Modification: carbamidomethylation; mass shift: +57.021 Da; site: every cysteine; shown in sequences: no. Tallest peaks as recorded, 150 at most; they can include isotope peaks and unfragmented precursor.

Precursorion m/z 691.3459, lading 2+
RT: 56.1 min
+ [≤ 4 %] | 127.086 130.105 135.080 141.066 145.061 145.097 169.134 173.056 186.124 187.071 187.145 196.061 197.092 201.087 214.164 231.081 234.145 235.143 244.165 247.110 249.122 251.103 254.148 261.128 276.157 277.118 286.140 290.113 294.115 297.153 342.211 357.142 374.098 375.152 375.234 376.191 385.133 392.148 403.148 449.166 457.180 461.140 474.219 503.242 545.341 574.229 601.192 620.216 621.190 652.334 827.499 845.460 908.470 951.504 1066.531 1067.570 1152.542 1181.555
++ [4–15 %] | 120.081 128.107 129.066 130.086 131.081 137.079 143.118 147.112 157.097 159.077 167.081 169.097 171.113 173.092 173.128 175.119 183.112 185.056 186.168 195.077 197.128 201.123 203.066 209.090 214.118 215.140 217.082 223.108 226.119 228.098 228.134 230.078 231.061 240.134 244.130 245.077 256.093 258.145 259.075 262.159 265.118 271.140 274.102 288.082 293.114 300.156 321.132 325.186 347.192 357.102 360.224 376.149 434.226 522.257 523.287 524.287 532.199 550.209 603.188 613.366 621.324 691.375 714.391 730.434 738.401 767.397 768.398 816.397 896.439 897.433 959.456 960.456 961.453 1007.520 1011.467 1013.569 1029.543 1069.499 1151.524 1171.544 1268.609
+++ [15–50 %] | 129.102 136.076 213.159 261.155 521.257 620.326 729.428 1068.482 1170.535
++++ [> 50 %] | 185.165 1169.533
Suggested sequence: IVTGDEFVSSAEK
Estimated confidence: very strong
Chemical formula: C60H96N14O23
Monoisotopic mass: 1380.6773 Da
Mass error: -0.0 ppm
Explained intensity: 44%
Cleavages seen: 12 of 12
Order not fixed by the main ion series: none
Assigned peaks:
147.11  y(1) +K
276.16  y(2) +E
347.19  y(3) +A
434.23  y(4) +S
521.26  y(5) +S
620.33  y(6) +V
767.40  y(7) +F
896.44  y(8) +E
1011.47  y(9) +D
1068.48  y(10) +G
1169.53  y(11) +T
1268.61  y(12) +V
213.16  b(2) +IV
129.10  y(1)-H2O
130.09  y(1)-NH3
258.15  y(2)-H2O
503.24  y(5)-H2O
1151.52  y(11)-H2O
185.17  a(2)
256.09  int. TGD-H2O
274.10  int. TGD
375.15  int. SSAE
392.15  int. DEF
403.15  int. TGDE
449.17  int. GDEF
120.08  imm F
130.11  y(1)-H2O isotope
186.17  a(2) isotope
214.16  b(2) isotope
522.26  y(5) isotope
621.32  y(6) isotope
768.40  y(7) isotope
1170.54  y(11) isotope
1171.54  y(11) 2nd isotope

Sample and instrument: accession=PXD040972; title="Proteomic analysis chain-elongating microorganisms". Recorded for this sample: organism: Clostridium kluyveri-dominated enrichment culture; material: cell pellet; medium: mineral medium. Enzymatic digestion was performed using trypsin. The mass spectrometer used was Q Exactive, with HCD as the fragmentation method.